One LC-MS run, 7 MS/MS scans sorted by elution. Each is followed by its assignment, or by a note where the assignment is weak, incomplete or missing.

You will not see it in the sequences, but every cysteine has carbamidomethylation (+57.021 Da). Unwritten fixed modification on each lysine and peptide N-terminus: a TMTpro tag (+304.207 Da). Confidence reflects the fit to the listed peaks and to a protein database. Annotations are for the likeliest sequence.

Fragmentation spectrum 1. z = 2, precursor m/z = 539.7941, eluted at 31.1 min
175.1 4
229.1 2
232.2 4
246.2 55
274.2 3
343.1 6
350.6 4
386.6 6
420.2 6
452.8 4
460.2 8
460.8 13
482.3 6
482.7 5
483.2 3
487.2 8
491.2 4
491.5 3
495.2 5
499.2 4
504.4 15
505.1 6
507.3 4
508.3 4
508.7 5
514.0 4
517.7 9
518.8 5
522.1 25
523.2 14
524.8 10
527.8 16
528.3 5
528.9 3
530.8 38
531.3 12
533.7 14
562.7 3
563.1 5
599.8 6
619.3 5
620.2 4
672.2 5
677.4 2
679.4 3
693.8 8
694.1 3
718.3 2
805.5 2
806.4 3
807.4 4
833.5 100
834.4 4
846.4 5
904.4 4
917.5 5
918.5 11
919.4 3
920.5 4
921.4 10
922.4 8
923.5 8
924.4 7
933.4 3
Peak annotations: no assignments
Peptide: no peptide assigned

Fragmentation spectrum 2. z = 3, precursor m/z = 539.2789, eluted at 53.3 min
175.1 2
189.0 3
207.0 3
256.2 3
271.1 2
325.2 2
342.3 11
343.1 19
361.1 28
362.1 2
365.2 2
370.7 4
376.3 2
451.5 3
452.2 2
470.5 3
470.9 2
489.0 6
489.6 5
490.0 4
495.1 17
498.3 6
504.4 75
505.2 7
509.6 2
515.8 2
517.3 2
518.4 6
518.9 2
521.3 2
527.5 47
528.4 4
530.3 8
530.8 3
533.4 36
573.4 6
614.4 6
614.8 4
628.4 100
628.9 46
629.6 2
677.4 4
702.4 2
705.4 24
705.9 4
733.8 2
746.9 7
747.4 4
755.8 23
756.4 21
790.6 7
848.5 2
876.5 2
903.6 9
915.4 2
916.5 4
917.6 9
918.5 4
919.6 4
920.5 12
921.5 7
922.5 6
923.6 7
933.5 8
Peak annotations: no assignments
Peptide: not identified

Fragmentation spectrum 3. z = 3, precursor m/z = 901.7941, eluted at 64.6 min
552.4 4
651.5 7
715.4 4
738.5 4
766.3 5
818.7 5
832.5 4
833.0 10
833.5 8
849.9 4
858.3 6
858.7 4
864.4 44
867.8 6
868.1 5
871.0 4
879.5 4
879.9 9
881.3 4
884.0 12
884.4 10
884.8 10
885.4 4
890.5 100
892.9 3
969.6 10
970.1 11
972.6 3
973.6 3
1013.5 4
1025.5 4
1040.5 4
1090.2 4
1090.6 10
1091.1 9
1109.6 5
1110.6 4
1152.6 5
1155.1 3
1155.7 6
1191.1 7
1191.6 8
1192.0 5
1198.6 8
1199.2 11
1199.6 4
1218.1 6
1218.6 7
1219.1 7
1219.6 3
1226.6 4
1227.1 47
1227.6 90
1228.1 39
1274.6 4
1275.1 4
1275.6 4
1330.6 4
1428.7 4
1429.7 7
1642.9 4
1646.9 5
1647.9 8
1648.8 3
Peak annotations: no assignments
Peptide: no peptide assigned

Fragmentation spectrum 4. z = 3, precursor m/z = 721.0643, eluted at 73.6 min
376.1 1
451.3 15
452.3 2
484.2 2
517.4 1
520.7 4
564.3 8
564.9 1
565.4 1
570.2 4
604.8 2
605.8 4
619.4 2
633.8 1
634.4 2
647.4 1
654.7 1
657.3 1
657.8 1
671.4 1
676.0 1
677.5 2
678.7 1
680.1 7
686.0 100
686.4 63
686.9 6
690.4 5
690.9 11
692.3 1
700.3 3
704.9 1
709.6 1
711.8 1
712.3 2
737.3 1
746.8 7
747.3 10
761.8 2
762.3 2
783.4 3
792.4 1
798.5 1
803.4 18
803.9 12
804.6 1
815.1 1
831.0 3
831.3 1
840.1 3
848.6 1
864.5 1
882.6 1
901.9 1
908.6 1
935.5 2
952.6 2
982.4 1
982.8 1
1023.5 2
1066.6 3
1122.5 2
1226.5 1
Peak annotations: no assignments
Peptide: none found

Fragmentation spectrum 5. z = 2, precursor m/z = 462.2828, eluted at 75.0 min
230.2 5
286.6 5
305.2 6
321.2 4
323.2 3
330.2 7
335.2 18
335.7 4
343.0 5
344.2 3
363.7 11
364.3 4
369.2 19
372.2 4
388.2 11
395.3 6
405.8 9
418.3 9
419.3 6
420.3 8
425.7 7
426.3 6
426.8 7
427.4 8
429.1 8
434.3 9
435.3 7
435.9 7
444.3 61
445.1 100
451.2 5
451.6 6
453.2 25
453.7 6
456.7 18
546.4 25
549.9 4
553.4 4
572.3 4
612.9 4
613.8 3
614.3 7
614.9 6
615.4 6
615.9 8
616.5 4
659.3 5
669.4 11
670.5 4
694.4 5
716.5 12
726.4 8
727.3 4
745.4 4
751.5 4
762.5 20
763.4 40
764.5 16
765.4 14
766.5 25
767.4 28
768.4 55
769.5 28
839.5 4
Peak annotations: no assignments
Peptide: no reliable match

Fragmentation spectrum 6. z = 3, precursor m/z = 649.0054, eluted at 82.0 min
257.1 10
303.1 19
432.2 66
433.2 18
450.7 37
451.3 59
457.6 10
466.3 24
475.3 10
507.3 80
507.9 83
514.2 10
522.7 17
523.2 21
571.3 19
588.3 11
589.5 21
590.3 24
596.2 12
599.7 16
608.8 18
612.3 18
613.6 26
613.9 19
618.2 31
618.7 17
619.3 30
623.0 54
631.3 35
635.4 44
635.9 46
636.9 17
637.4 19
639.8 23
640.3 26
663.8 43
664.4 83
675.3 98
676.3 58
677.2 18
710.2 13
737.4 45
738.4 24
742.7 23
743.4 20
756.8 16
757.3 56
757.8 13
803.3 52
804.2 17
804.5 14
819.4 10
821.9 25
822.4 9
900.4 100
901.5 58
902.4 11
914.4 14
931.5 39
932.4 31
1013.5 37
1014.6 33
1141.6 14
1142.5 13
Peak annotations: no assignments
Peptide: not identified

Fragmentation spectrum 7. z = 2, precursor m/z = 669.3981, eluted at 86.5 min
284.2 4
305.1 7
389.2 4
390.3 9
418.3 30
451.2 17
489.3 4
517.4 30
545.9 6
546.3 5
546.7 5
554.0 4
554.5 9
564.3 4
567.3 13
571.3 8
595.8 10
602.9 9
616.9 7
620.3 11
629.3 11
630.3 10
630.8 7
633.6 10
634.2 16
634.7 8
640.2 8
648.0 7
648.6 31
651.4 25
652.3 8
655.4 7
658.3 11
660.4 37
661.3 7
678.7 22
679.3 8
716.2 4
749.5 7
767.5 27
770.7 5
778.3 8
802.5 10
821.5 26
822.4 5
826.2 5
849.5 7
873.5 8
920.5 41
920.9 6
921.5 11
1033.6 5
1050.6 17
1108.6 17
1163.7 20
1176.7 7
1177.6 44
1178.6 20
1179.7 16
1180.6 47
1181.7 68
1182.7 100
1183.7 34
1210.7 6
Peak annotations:
mz,ion
390.3,a1
418.3,b1
489.3,a2
517.4,b2
571.3,y4
658.3,y5
660.4,p-18(2+)
749.5,b4-18
767.5,b4
821.5,y6
822.4,y6+i
920.5,y7
1033.6,b6-17
1050.6,b6
1163.7,b7
Peptide: LVYSPWLR
Match confidence: 95%
Other candidates: none found
Precursor error: -0.9 ppm
From protein: Membrane protein (KY5_2402, A0A291Q6L2)

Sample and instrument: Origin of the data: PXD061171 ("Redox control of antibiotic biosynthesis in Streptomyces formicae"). Taxonomy: Streptomyces formicae. Recorded for this sample: material: whole-cell biomass; medium: SFM agar; time: 5 days growth. The proteins underwent trypsin digestion. MS2 spectra: CID, acquired on Orbitrap Eclipse. The fragment scans are low resolution (about ±0.5 m/z).